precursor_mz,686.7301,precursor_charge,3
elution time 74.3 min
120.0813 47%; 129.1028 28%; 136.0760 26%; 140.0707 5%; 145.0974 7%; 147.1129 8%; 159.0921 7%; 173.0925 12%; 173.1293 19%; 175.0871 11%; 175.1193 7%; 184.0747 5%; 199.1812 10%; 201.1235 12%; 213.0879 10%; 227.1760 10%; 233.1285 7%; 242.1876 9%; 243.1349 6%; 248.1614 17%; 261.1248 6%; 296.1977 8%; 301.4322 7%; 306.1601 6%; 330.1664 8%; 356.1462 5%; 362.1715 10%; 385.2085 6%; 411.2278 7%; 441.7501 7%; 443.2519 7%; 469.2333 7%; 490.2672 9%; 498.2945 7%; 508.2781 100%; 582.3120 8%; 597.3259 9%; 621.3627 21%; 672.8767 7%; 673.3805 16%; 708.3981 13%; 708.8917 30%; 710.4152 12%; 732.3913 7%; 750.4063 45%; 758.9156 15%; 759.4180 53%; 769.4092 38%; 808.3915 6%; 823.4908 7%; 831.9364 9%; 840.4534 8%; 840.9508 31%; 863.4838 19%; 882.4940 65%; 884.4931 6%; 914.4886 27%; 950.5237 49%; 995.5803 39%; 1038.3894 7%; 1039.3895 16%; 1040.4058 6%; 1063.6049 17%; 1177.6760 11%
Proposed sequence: TALKPEEILLSIEIPYTK
Confidence in the match: 99%
Formula: C96H160N20O29
Precursor mass error: +1.2 ppm
Intensity explained: 64%
From protein: Xanthine dehydrogenase/oxidase (xdh, E7F022)
Location: 413-430
Observed mass: 2057.168 Da
Peak assignments:
147.11: y1+
248.16: y2+
411.23: y3+
508.28: y4+
621.36: y5+
750.41: y6+
863.48: y7+
950.52: y8+
1063.60: y9+
173.09: b2+
769.41: b7+
385.21: b7++
882.49: b8+
441.75: b8++
995.58: b9+
498.29: b9++
129.10: y1-H2O+
490.27: y4-H2O+
732.39: y6-H2O+
1177.68: b11-H2O+
710.42: b13-H2O++
145.10: a2+
173.13: LS-CO internal
199.18: IL-CO internal
201.12: LS internal
227.18: IL internal
233.13: PY-CO internal
242.19: LK internal
243.13: EI internal
261.12: PY internal
330.17: SIE internal
356.15: PEE internal
362.17: PYT internal
443.25: LSIE internal
469.23: PEEI internal
582.31: PEEIL internal
136.08: imm. Y

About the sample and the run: Derived from Danio rerio. Enzyme used for proteolysis: trypsin. MS instrument: Q Exactive HF | fragmentation: HCD.